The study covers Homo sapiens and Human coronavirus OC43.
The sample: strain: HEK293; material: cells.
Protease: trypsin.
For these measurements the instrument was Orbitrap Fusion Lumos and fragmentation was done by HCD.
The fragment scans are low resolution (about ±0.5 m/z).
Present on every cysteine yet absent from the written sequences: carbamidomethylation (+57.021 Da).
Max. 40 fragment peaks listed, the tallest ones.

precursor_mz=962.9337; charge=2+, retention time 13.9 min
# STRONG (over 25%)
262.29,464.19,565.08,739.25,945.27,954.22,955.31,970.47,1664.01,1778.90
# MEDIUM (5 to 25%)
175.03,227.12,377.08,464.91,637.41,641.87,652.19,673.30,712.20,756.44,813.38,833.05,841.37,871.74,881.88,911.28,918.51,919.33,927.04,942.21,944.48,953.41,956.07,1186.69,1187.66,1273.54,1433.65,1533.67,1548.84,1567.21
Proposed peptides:
#1 LLAREEEESESSTSDDK (prob. 99%)
Chemical formula: C76H125N21O37
Precursor error: -0.9 ppm
Protein: Transcription termination factor 4, mitochondrial (MTERF4, Q7Z6M4)
Location: 319-335
Protein's organism: Homo sapiens
Measured neutral mass: 1923.853 Da
Residues the ladder does not order: A3-E6, S9-E10
Assigned peaks: 262.29 [y2]; 377.08 [y3]; 464.19 [y4]; 565.08 [y5]; 652.19 [y6]; 739.25 [y7]; 227.12 [b2]; 712.20 [b6]; 841.37 [b7]; 970.47 [b8]; 1186.69 [b10]; 1273.54 [b11]; 637.41 [b11^2+]; 1548.84 [b14]; 1778.90 [b16]; 953.41 [b8-NH3]; 813.38 [a7]; 1433.65 [a13]; 954.22 [prec-H2O^2+]